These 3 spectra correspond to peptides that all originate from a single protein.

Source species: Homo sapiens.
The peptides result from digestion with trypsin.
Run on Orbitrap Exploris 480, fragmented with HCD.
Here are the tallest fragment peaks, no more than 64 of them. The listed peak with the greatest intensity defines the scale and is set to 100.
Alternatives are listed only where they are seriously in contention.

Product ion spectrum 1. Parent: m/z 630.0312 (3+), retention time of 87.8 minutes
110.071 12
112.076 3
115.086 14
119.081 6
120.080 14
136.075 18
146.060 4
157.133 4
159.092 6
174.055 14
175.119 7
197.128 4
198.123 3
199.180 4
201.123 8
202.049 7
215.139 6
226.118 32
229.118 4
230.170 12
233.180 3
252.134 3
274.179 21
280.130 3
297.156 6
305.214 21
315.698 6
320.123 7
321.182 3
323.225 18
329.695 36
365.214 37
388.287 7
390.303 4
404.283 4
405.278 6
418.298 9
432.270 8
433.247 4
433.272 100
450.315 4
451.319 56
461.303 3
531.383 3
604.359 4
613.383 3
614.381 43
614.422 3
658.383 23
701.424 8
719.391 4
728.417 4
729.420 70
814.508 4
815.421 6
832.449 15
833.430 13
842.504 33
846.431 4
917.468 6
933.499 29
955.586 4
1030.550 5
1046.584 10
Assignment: (+304.21)-QPQAIITW(+31.99)YK(+304.21)
Match confidence: 90%
Fragment ions:
imm. Y: 136.08
imm. W: 159.09
IT-H2O internal: 197.13
PQ-CO internal: 198.12
IT internal: 215.14
PQ internal: 226.12
PQA internal: 297.16
tag ion: 305.21
TW(+31.99) internal: 320.12
a1+: 405.28
b1+: 433.27
y1+: 451.32
y2+: 614.38
b3+: 658.38
a4+: 701.42
y9++: 728.42
b4+: 729.42
a5+: 814.51
y3-NH3+: 815.42
y3+: 832.45
b5+: 842.50
y4+: 933.50
b6+: 955.59
y5+: 1046.58

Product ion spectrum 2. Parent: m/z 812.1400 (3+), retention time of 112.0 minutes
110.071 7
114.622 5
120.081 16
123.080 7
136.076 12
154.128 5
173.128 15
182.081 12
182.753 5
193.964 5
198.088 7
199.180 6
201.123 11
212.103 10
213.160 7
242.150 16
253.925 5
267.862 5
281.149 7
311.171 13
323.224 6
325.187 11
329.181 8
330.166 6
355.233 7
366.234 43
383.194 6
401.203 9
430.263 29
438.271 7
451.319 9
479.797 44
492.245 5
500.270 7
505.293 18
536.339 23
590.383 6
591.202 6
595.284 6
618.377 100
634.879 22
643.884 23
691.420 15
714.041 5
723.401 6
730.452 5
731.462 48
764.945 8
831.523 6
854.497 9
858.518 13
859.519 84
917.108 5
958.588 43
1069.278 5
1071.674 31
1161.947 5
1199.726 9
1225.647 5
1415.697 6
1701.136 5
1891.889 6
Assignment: (+304.21)-AELLQVLQSLEAVLIQTVY
Match confidence: 99%
Fragment ions:
imm. Y: 136.08
SL-CO internal: 173.13
y1+: 182.08
SL internal: 201.12
VL internal: 213.16
LQ internal: 242.15
y2+: 281.15
LQS-H2O internal: 311.17
LQS internal: 329.18
SLE internal: 330.17
LLQ internal: 355.23
SLEA internal: 401.20
y4-H2O+: 492.25
b2+: 505.29
a3+: 590.38
b3+: 618.38
b4+: 731.46
a5+: 831.52
b5+: 859.52
b6+: 958.59
b7+: 1071.67
b8+: 1199.73

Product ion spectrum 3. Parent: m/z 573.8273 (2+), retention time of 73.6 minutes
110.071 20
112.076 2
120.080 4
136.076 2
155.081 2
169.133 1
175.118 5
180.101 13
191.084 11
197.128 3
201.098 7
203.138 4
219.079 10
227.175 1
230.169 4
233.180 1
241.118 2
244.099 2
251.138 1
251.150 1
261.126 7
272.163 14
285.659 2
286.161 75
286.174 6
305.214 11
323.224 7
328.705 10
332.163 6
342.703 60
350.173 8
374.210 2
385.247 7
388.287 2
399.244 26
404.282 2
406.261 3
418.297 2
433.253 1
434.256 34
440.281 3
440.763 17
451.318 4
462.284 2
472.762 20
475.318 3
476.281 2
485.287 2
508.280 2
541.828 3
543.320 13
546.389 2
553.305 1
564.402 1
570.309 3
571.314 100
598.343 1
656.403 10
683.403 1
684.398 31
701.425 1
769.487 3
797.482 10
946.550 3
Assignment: (+304.21)-EHLLM(+15.99)AL
Match confidence: 99%
Fragment ions:
imm. H: 110.07
M(+15.99)A-CO internal: 191.08
y2+: 203.14
M(+15.99)A internal: 219.08
LL internal: 227.18
HL internal: 251.15
LM(+15.99) internal: 261.13
y3-CH4SO+: 286.17
tag ion: 305.21
y3-H2O+: 332.16
y3+: 350.17
LLM(+15.99) internal: 374.21
b4++: 399.24
a1+: 406.26
b1+: 434.26
b5++: 472.76
b6++: 508.28
p-CH4SO++: 541.83
a2+: 543.32
b2-H2O+: 553.31
b2+: 571.31
a3+: 656.40
b3+: 684.40
a4+: 769.49
b4+: 797.48

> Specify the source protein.
Basement membrane-specific heparan sulfate proteoglycan core protein (HSPG2, P98160).